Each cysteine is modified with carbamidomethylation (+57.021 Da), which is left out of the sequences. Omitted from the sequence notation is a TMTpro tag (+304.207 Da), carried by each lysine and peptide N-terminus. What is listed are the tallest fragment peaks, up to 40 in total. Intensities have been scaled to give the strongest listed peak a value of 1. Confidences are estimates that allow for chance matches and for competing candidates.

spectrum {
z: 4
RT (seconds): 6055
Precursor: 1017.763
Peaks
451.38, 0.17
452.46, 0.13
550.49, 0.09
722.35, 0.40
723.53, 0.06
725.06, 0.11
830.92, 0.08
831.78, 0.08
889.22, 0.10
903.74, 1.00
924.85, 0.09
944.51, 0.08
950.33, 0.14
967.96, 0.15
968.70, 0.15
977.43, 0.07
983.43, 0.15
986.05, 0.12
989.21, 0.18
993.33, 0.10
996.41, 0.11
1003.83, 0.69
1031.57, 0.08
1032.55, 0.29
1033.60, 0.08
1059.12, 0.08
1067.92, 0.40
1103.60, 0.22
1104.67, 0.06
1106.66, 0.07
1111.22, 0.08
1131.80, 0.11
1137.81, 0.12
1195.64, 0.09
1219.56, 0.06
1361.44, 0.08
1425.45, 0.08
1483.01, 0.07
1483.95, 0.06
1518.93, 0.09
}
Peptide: GGSSEPGTELQTTEQQAGASASMAVDAVAEPANAVK - firm
PTMs: only the fixed ones | Chemical formula: C157[13C]14H281N43[15N]4O64S | Share of listed intensity explained: 69% | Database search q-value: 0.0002 | Source protein: E3 ubiquitin-protein ligase RNF213 (RNF213, Q63HN8) | Residues: 248-283 | Protein's organism: Homo sapiens | Neutral mass: 4067.023 Da
Annotation:
ion	m/z
y6	903.74
y18++	1003.83
y20++ or b19++	1067.92
b5	722.35
y8	1103.60
y1	451.38
y17++ or b16++	967.96
b21-H2O++	1137.81
y21++	1131.80
b12++	725.06
y15++	889.22
y16++	924.85
b29++	1518.93
y22++	1195.64
y2	550.49
b20++	1111.22
y26++	1425.45
y25++	1361.44
b8	977.43
b9	1106.66
b5 13C	723.53
y8 13C	1104.67
b10	1219.56

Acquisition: The analysed material came from Homo sapiens. Recorded for this sample: material: cultured cells; health: pancreatic ductal adenocarcinoma (KRAS mutant); extract: total peptides (global proteome); multiplexed conditions: SCH772984 1 uM vs vehicle (DMSO), 1 h and 24 h; fraction: 8. Digest: trypsin. Instrument and fragmentation method: Orbitrap Fusion Lumos, CID. Expect fragment mass errors of up to 0.5 m/z.